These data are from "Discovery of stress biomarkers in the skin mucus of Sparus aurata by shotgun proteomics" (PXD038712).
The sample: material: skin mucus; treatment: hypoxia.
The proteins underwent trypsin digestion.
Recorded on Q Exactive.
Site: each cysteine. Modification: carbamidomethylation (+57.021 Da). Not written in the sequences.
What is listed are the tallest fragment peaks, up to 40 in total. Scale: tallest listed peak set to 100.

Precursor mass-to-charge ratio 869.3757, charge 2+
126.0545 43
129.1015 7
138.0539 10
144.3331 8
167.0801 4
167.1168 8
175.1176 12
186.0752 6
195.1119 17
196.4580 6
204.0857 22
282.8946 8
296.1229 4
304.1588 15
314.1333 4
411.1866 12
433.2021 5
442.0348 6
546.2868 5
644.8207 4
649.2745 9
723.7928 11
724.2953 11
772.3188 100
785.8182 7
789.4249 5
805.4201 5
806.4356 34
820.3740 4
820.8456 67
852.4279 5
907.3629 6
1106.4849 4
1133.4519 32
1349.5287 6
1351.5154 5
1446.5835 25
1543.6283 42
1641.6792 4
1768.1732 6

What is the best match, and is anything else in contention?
{"PPPPSEPEEESEEER": 0.99}

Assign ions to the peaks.
167.1168 a2 | 175.1176 y1 | 195.1119 b2 | 296.1229 PSE-H2O internal | 304.1588 y2 | 314.1333 PSE internal | 411.1866 PPSE internal | 433.2021 y3 | 649.2745 y5 | 723.7928 y12++ | 724.2953 y12++ M+1 | 772.3188 y13++ | 820.8456 y14++ | 907.3629 y7 | 1133.4519 y9 | 1349.5287 y11 | 1446.5835 y12 | 1543.6283 y13

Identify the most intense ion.
Ion y13++ is the peak at m/z 772.3188: the last 13 residues (PPSEPEEESEEER), charge 2+.

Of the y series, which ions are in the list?
y1, y2, y3, y5, y7, y9, y11, y12, y13 and y14.

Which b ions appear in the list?
b2.

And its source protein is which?
Calpain 9 (CAPN9, A0A671TLG5), residues 502 to 516.